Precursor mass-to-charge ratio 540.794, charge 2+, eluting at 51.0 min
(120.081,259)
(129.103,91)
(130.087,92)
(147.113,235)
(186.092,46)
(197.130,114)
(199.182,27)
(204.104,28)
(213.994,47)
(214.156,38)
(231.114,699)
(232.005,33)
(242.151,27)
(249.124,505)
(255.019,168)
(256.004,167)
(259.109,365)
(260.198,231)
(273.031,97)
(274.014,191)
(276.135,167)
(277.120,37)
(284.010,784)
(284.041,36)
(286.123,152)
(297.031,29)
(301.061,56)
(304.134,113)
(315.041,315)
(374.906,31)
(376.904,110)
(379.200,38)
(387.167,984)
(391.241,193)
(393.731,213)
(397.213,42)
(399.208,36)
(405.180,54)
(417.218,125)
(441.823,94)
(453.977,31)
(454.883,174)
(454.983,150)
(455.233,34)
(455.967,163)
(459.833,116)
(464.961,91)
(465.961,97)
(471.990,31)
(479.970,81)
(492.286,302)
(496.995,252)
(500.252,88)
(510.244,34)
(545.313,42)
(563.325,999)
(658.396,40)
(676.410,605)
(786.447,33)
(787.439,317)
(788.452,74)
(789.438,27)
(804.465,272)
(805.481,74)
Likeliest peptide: EFQIATMLK
Probability correct: 99%
Calculated monoisotopic mass: 1079.5685 Da | Bond coverage: 7 of 8 | Neutral mass: 1079.573 Da | Order not shown by the fragments: E1-F2
Matched peaks:
563.325: y_5+
387.167: b_3-H2O+
676.410: y_6+
249.124: a_2+
259.109: b_2-H2O+
787.439: y_7-NH3+
492.286: y_4+
804.465: y_7+
120.081: immonium F
147.113: y_1+
260.198: y_2+
393.731: y_7-H2O++
391.241: y_3+
276.135: internal FQ
286.123: internal ATM-H2O
417.218: internal IATM
304.134: internal ATM
130.087: y_1-NH3+
129.103: y_1-H2O+
500.252: b_4-H2O+
405.180: b_3+
545.313: y_5-H2O+
658.396: y_6-H2O+
214.156: internal QI-CO
277.120: b_2+
242.151: internal QI

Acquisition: The sample was sourced from Homo sapiens. Method used for fragmentation: HCD.